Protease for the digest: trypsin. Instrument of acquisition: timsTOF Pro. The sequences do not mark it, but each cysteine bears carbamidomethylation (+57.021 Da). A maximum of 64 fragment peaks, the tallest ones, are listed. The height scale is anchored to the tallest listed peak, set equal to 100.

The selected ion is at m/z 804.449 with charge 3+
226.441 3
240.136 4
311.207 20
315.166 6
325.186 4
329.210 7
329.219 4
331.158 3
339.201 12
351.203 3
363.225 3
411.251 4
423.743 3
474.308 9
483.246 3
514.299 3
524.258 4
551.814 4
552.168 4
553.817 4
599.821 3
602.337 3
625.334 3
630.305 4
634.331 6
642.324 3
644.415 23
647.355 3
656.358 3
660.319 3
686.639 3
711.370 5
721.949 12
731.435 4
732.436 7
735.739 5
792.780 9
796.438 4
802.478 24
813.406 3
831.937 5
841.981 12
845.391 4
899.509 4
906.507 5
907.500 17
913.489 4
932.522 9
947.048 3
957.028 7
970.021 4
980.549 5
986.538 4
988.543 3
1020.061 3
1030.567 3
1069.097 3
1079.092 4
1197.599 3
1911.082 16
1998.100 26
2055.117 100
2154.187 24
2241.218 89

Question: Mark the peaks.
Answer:
* 474.308 = y4
* 644.415 = y6
* 731.435 = y7
* 802.478 = y8
* 841.981 = y17^2+
* 906.507 = y18^2+
* 1911.082 = y19
* 1998.100 = y20
* 2055.117 = y21
* 2154.187 = y22
* 2241.218 = y23
* 986.538 = b10
* 514.299 = y10-17^2+
* 599.821 = y13-17^2+
* 656.358 = y14-17^2+
* 947.048 = y19-18^2+
* 1069.097 = y22-17^2+
* 240.136 = b3-18
* 339.201 = b4-18
* 711.370 = b8-18
* 647.355 = b14-17^2+
* 796.438 = b17-18^2+
* 831.937 = b18-18^2+
* 325.186 = internal PLGG

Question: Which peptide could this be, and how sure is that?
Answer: AVSVGSVETRPLGGGIEASGLLVSR
Reliability: 99%

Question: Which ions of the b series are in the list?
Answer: b10.